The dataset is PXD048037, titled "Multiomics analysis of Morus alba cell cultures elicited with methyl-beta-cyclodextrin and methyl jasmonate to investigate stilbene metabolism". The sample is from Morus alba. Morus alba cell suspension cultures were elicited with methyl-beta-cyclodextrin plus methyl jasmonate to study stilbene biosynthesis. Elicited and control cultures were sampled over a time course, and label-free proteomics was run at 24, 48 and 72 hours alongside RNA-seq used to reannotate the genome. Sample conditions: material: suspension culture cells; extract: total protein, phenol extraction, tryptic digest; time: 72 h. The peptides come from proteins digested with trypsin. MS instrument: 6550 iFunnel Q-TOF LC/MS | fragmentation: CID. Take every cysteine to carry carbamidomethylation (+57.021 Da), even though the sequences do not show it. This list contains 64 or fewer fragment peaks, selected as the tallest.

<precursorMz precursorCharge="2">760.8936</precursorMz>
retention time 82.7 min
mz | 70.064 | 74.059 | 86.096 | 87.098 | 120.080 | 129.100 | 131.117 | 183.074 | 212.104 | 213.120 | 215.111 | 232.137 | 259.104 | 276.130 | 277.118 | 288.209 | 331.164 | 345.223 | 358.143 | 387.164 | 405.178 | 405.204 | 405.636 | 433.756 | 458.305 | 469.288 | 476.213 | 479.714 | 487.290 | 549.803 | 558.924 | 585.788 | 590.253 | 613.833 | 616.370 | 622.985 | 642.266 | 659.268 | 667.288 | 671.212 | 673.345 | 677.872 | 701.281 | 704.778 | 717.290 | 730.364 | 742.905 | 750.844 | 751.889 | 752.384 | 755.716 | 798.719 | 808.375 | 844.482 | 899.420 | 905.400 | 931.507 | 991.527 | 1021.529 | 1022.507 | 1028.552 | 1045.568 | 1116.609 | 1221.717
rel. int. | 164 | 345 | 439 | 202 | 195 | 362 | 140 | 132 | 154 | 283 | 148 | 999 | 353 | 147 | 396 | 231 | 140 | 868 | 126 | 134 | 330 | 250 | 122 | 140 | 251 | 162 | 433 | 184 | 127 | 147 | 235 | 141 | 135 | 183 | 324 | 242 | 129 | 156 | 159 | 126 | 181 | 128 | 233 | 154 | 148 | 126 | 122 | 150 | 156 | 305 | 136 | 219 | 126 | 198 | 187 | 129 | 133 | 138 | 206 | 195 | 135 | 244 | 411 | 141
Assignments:
232.137: y2 +GR
345.223: y3 +L
458.305: y4 +L
616.370: y6 +SA
844.482: y8 +EV
931.507: y9 +S
1045.568: y10 +N
1116.609: y11 +A
673.345: y13 2+ +TQ
277.118: b2 +[Formyl]-FT
405.178: b3 +Q
476.213: b4 +A
590.253: b5 +N
905.400: b8 +SEV
215.111: y2-NH3
1028.552: y10-NH3
549.803: y11-H2O 2+
613.833: y12-H2O 2+
259.104: b2-H2O
387.164: b3-H2O
659.268: b6-H2O
751.889: prec-H2O 2+
752.384: prec-NH3 2+
74.059: imm. T
86.096: imm. L/I
120.080: imm. F
Proposed peptide: [Formyl]-FTQANSEVSALLGR
Estimated confidence: high
Modified residues: formylation on the N-terminus; Molecular formula: C65H105N19O23; Precursor mass error: +6.3 ppm; Cleavages seen: 10 of 13; Observed mass: 1519.773 Da; Residues whose order the peaks leave open: E7-V8, S9-A10, G13-R14